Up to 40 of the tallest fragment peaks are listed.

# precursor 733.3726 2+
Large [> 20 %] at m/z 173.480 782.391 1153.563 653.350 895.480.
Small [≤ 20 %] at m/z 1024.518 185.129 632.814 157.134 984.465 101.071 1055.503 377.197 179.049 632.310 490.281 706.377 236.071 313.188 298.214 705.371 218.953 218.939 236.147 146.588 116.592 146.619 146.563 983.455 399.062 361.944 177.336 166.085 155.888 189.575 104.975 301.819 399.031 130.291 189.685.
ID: IAQEEIEYLMAR
Estimated probability: 0.99
Alternatives: nothing close
Modified residues: none; Matched intensity: 41%; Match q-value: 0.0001; Source protein: SUF system FeS cluster assembly SufBD core domain-containing protein (DVU_1021, Q72DA8); Location: 333-344
Peak annotations: y3 (377.197); y4 (490.281); y5 (653.350); y6 (782.391); y7 (895.480); y8 (1024.518); y9 (1153.563); b2 (185.129); b3 (313.188); y10-H2O 2+ (632.310); a2 (157.134); imm Q (101.071)

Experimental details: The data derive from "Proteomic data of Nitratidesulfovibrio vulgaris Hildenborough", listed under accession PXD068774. Origin (species): Nitratidesulfovibrio vulgaris str. Hildenborough. Sample details: strain: Hildenborough DSM 644; material: whole cell pellet; treatment: no sulfamethoxazole; dose: 0 µM; medium: hydrogen, acetate, sulfate; time: day 31, late stationary phase; extract: tryptic digest of crude extract. Digested with trypsin. Instrument = Orbitrap Fusion; fragmentation = HCD.